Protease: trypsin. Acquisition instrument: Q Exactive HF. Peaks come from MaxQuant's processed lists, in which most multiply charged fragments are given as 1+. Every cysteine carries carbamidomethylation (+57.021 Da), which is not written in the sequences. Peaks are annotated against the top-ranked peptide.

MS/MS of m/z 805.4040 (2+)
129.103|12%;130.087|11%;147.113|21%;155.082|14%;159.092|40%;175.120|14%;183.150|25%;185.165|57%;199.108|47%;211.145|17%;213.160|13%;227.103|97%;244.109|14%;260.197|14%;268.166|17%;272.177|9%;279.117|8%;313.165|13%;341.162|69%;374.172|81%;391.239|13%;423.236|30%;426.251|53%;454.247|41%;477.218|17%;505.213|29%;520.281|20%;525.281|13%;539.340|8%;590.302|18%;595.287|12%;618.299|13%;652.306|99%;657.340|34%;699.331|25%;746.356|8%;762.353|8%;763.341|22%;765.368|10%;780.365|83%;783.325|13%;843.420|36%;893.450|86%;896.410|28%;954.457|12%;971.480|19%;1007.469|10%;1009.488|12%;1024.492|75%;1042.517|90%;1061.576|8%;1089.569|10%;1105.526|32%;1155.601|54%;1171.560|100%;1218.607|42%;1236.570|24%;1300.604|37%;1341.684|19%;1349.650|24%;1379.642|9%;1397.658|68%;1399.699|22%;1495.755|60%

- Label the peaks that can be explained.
  * 175.120 = y1 +R
* 423.236 = y3 +FT
* 595.287 = y5 +GD
* 652.306 = y6 +G
* 780.365 = y7 +Q
* 893.450 = y8 +L
* 1024.492 = y9 +M
* 1171.560 = y10 +F
* 1300.604 = y11 +E
* 1397.658 = y12 +P
* 699.331 = y12++
* 213.160 = b2 +VI
* 762.353 = y7-H2O
* 763.341 = y7-NH3
* 1007.469 = y9-NH3
* 1379.642 = y12-H2O
* 185.165 = a2
* 374.172 = internal PEF
* 505.213 = internal PEFM
* 618.299 = internal PEFML
* 746.356 = internal PEFMLQ

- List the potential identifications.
  VIPEFMLQGGDFTR
Probability correct: 99%
Lower-ranked matches: none

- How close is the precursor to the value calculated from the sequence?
  The m/z should be 805.4058 in theory, so the error is -2.2 ppm.

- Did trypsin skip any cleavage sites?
  No missed cleavages.